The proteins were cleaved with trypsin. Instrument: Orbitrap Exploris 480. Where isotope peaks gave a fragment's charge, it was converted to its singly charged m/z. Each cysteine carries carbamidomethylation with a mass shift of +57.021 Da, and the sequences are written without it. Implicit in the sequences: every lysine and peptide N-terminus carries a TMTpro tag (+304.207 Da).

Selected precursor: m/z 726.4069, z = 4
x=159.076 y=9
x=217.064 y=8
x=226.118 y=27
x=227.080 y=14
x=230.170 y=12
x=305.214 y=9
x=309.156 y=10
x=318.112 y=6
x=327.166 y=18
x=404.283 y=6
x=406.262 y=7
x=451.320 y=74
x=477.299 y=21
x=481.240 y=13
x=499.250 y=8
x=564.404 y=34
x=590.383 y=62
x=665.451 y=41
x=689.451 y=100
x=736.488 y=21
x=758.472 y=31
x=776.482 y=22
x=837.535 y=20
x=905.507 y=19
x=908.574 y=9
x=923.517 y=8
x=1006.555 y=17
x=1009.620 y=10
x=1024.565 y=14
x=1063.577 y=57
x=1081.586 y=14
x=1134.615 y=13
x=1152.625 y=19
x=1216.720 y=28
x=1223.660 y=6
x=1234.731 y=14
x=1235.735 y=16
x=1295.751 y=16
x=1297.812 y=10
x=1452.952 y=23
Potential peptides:
1) TAIVSM[Oxidation]TGAASASSIPQTATATLK 99%
Modified residues: oxidation on M6
Chemical formula: C112[13C]14H218N28[15N]4O42S
Calculated mass: 2901.5978 Da
Error: +0.2 ppm
Intensity explained: 87%
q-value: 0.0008
Precursor neutral mass: 2901.598 Da
Stretches of unproven order: S11-I15, P16-Q17
Fragment assignments:
* 451.320 = y1
* 564.404 = y2
* 665.451 = y3
* 736.488 = y4
* 837.535 = y5
* 908.574 = y6
* 1009.620 = y7
* 1234.731 = y9
* 406.262 = b1
* 477.299 = b2
* 590.383 = b3
* 689.451 = b4
* 776.482 = b5
* 923.517 = b6
* 1024.565 = b7
* 1081.586 = b8
* 1152.625 = b9
* 1223.660 = b10
* 1216.720 = y9-H2O
* 758.472 = b5-H2O
* 905.507 = b6-H2O
* 1006.555 = b7-H2O
* 1063.577 = b8-H2O
* 1134.615 = b9-H2O
* 159.076 = int TG
* 226.118 = int PQ
* 309.156 = int PQT-H2O
* 327.166 = int PQT
* 499.250 = int PQTAT
* 305.214 = tag ion
* 1235.735 = y9 M+1